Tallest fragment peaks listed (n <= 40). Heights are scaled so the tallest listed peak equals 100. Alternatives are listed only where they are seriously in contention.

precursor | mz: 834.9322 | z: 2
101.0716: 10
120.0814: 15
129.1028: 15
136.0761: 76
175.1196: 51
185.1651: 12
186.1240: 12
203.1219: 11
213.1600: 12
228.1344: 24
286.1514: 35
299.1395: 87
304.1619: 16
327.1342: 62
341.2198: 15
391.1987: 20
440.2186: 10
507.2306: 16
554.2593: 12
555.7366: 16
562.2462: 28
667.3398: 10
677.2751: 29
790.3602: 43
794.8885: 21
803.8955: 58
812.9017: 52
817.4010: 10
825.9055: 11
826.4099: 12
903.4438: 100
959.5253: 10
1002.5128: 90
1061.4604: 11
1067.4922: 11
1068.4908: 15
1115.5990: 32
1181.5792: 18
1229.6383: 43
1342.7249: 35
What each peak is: imm. Y (136.0761); y1 (175.1196); internal-LV-28 (185.1651); internal-LV (213.1600); internal-LN (228.1344); y2-18 (286.1514); a2 (299.1395); y2 (304.1619); b2 (327.1342); internal-LNL (341.2198); internal-YLN (391.1987); b3 (440.2186); b4 (554.2593); y4 (562.2462); b5 (667.3398); y5 (677.2751); y6 (790.3602); parent-17^2+ (826.4099); y7 (903.4438); y8 (1002.5128); y9 (1115.5990); y10 (1229.6383); y11 (1342.7249)
Peptide call: YYLNLVLIDEEER (0.99)
Mass error: +5.5 ppm
Explained intensity: 73%
Source protein: Vacuolar protein sorting-associated protein 26B (VPS26B, Q4G0F5)
Organism: Homo sapiens

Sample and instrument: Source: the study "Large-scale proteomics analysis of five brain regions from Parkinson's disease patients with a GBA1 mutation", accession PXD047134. The biological source of the sample is Homo sapiens. Conditions of this sample: material: brain tissue; clinical group: idiopathic Parkinson's disease. The digest was prepared with trypsin. Run on Q Exactive HF, fragmented with HCD.